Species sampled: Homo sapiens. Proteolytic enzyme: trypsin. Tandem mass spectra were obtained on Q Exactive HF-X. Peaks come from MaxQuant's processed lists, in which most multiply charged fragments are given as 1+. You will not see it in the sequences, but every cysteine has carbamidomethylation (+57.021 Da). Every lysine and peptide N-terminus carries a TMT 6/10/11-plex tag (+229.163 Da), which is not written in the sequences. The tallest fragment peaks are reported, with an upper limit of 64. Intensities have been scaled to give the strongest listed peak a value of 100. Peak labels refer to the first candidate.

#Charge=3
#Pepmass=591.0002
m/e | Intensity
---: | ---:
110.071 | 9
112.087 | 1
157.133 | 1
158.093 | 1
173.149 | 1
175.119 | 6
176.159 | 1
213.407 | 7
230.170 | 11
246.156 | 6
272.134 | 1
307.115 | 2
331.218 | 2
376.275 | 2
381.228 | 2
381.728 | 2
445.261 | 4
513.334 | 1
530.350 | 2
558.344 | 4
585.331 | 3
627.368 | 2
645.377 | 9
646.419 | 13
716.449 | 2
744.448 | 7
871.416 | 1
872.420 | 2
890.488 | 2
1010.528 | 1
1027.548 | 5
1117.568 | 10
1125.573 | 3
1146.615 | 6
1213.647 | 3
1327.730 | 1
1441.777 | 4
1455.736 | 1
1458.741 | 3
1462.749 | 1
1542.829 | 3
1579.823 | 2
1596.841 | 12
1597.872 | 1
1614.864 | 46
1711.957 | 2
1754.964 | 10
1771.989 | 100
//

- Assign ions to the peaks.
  {"175.119": "y1", "646.419": "y3", "381.228": "y4++", "890.488": "y5", "1027.548": "y6", "1213.647": "y8", "331.218": "b1", "445.261": "b2", "558.344": "b3", "645.377": "b4", "744.448": "b5", "1125.573": "b8", "158.093": "y1-NH3", "272.134": "y2-NH3", "627.368": "b4-H2O", "530.350": "a3", "716.449": "a5", "110.071": "imm H", "112.087": "imm R-NH3", "230.170": "intact tag"}

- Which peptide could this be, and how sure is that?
  1. TNLSVHEDKNR (confident, 99%)

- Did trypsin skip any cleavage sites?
  1 missed, following K9.

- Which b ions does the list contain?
  b1, b2, b3, b4, b5 and b8.